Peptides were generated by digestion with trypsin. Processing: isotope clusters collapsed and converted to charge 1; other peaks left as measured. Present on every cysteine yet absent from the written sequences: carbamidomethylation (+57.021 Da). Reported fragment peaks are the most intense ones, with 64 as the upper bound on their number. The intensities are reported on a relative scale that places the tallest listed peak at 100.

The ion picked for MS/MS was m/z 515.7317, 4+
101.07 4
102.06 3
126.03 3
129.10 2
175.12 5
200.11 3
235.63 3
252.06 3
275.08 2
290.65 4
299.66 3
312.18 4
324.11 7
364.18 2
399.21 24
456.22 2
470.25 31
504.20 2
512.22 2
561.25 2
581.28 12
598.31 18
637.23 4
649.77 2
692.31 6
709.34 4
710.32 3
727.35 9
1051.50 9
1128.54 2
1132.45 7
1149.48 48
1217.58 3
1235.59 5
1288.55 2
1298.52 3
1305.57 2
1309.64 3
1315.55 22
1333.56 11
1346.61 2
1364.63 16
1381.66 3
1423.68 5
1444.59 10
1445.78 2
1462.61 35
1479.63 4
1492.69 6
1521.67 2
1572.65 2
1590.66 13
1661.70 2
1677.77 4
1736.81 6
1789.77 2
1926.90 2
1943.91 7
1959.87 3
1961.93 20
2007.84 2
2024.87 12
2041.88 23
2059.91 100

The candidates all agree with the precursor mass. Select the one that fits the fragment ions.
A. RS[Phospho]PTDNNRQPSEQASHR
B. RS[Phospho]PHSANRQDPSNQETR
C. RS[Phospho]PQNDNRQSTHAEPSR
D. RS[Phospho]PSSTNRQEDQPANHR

(A)

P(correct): 0.99
Peak labels: 175.12 (y(1)), 312.18 (y(2)), 399.21 (y(3)), 200.11 (y(3)++), 470.25 (y(4)), 235.63 (y(4)++), 598.31 (y(5)), 299.66 (y(5)++), 727.35 (y(6)), 364.18 (y(6)++), 456.22 (y(8)++), 1309.64 (y(11)), 1423.68 (y(12)), 1736.81 (y(15)), 324.11 (b(2)), 637.23 (b(5)), 1149.48 (b(9)), 1333.56 (b(11)), 1462.61 (b(12)), 1590.66 (b(13)), 1661.70 (b(14)), 581.28 (y(5)-NH3), 290.65 (y(5)-H2O++), 709.34 (y(6)-H2O), 710.32 (y(6)-NH3), 1521.67 (y(13)-NH3), 504.20 (b(4)-H2O), 1051.50 (b(9)-H3PO4), 1132.45 (b(9)-NH3), 1235.59 (b(11)-H3PO4), 1315.55 (b(11)-H2O), 1364.63 (b(12)-H3PO4), 1444.59 (b(12)-H2O), 1492.69 (b(13)-H3PO4), 1572.65 (b(13)-H2O), 1305.57 (a(11)), 2059.91 (parent), 101.07 (imm. Q), 102.06 (imm. E)